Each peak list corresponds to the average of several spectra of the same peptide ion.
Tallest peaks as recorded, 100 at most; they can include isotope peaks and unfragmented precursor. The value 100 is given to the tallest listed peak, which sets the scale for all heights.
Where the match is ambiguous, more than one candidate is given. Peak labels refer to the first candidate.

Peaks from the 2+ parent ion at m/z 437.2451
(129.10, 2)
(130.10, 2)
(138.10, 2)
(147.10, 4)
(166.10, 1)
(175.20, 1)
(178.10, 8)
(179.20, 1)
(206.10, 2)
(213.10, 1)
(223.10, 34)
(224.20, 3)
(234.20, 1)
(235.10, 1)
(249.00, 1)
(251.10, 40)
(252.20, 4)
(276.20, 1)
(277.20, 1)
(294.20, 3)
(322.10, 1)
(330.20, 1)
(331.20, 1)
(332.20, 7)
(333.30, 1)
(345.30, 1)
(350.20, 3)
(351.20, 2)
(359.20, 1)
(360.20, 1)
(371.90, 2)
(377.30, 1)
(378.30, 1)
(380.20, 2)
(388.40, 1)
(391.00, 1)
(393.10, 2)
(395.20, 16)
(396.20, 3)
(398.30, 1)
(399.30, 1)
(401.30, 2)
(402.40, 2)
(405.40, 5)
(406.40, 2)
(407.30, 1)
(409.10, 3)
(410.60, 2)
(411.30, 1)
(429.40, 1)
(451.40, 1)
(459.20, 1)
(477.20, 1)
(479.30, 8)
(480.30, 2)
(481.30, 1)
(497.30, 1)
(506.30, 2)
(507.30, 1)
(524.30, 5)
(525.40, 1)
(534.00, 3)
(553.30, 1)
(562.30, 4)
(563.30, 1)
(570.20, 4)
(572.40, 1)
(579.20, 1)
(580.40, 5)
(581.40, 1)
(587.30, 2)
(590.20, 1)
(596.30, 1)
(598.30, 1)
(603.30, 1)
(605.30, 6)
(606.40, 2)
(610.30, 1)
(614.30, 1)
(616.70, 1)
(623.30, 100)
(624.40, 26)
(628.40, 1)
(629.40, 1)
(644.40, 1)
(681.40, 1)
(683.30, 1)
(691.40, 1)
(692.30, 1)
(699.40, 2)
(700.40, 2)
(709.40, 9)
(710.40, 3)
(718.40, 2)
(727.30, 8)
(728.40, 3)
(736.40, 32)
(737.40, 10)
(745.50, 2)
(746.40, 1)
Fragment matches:
ion	m/z
y(1)-H2O	129.10
y(1)	147.10
a(2)	223.10
b(2)	251.10
y(2)	294.20
b(3)-H2O	332.20
b(3)	350.20
y(3)	395.20
y(3) iso1	396.20
b(4)	479.30
b(4) iso1	480.30
y(4)	524.30
y(4) iso1	525.40
b(5)-H2O	562.30
b(5)-H2O iso1	563.30
b(5)	580.40
b(5) iso1	581.40
y(5)-H2O	605.30
y(5)-H2O iso1	606.40
y(5)	623.30
y(5) iso1	624.40
a(6)	699.40
b(6)-H2O	709.40
b(6)-H2O iso1	710.40
b(6)	727.30
b(6) iso1	728.40
y(6)	736.40
y(6) iso1	737.40
Hits:
  HIVETFK (0.99)
Mods: none
Formula: C41H64N10O11
Monoisotopic mass: 872.4756 Da
Explained intensity: 77%
Bond coverage: 6 of 6
Protein match: Iron-sulfur cluster biogenesis chaperone, mitochondrial (ssc1, P22774)
Protein positions: 282-288
Species: Schizosaccharomyces pombe
Residues whose order the peaks leave open: none

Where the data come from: Taxonomy: Schizosaccharomyces pombe. Fragmentation by CID. Expect fragment mass errors of up to 0.5 m/z.